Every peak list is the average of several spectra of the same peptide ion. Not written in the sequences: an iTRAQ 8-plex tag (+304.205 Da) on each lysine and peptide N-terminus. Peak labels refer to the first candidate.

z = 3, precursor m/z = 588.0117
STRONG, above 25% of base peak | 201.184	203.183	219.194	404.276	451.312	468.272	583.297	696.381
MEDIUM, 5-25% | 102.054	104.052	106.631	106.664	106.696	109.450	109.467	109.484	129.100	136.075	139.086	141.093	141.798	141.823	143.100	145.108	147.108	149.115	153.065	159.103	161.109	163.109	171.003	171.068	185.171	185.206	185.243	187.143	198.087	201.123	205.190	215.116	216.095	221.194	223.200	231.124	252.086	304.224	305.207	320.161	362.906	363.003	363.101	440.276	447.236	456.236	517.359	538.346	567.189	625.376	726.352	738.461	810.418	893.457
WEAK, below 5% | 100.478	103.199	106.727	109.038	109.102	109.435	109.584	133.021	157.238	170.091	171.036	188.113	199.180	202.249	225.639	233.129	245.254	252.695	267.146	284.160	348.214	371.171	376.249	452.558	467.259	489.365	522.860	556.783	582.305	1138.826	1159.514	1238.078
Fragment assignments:
451.312 y1 +K
538.346 y2 +S
625.376 y3 +S
738.461 y4 +I
468.272 b1 +Y
583.297 b2 +D
696.381 b3 +L
810.418 b4 +N
893.457 b5-H2O
440.276 a1
136.075 imm. Y
305.207 intact tag
First choice: YDLNTIISSK
Probability: 99%
Calculated monoisotopic mass: 1761.0134 Da
Explained intensity: 31%
Cleavages seen: 8 of 9

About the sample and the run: This one is from Arabidopsis thaliana. Fragmentation used: HCD.